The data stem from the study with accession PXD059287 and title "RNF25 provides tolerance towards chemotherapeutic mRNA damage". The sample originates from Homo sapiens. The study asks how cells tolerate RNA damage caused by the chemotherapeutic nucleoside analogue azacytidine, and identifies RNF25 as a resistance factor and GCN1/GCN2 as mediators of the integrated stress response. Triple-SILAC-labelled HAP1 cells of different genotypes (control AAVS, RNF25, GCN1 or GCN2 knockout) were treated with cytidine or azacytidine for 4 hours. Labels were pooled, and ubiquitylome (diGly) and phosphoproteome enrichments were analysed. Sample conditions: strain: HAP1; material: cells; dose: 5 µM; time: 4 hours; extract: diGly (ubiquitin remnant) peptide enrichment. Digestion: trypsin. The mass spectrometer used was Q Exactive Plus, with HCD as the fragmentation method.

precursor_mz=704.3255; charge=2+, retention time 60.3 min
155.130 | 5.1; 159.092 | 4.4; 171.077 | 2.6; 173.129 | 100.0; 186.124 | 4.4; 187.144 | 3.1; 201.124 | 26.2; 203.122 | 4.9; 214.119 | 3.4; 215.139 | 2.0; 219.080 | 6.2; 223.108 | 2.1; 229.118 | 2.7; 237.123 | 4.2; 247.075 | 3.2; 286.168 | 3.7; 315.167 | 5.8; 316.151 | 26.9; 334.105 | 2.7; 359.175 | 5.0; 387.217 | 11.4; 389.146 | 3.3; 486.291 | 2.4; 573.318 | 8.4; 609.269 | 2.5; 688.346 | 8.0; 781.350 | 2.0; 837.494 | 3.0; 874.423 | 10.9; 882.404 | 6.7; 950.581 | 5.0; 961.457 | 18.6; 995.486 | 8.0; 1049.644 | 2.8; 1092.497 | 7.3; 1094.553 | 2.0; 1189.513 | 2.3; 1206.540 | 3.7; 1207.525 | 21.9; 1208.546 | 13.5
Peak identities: 155.130 = y1; 286.168 = y2; 387.217 = y3; 573.318 = y5; 688.346 = y6; 874.423 = y7; 961.457 = y8; 1092.497 = y9; 1207.525 = y10; 201.124 = b2; 316.151 = b3; 1189.513 = y10-H2O; 173.129 = a2; 219.080 = int. MS; 229.118 = int. ID; 247.075 = int. DM; 334.105 = int. DMS; 389.146 = int. SWD; 159.092 = immonium W
Candidates:
#1 SIDMSWDSVTMK(+8) - 99%
PTMs: a heavy SILAC label on K12 | Bonds covered: 9 of 11 | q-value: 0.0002 | Protein match: Poly(U)-binding-splicing factor PUF60 (PUF60, Q9UHX1) | Position in protein: 157-168 | Measured neutral mass: 1406.636 Da | Order not shown by the fragments: S1-I2, S8-V9